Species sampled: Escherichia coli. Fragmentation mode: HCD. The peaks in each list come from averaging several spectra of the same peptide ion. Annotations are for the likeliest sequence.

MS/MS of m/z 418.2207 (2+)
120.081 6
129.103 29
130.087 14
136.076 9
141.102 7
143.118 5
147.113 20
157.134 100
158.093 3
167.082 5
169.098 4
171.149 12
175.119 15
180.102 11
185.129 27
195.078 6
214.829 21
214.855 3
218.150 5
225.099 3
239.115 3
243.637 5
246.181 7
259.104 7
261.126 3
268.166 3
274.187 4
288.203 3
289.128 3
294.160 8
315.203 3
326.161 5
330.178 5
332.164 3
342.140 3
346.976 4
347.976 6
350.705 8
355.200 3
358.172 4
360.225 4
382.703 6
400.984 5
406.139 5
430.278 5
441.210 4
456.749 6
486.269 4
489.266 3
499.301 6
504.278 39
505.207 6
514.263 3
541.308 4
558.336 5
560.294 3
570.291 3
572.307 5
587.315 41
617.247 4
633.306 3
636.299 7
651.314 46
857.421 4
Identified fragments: 147.113 [y1]; 246.181 [y2]; 360.225 [y3]; 504.278 [y5]; 651.314 [y6]; 326.161 [y6(2+)]; 382.703 [y7(2+)]; 185.129 [b2]; 332.164 [b3]; 129.103 [y1-18]; 130.087 [y1-17]; 486.269 [y5-18]; 243.637 [y5-18(2+)]; 587.315 [y6-64]; 633.306 [y6-18]; 294.160 [y6-64(2+)]; 350.705 [y7-64(2+)]; 268.166 [b3-64]; 355.200 [b4-64]; 157.134 [a2]; 259.104 [int(SGN)]; 261.126 [int(LM(ox))]; 358.172 [int(SGNV)]; 406.139 [int(M(ox)SGN)]
Leading candidate: ALM(ox)SGNVK
Estimated probability: 99%
Mods: oxidation on M3 | Calculated monoisotopic mass: 834.4269 Da | Share of listed intensity explained: 64% | Residues whose order the peaks leave open: S4-G5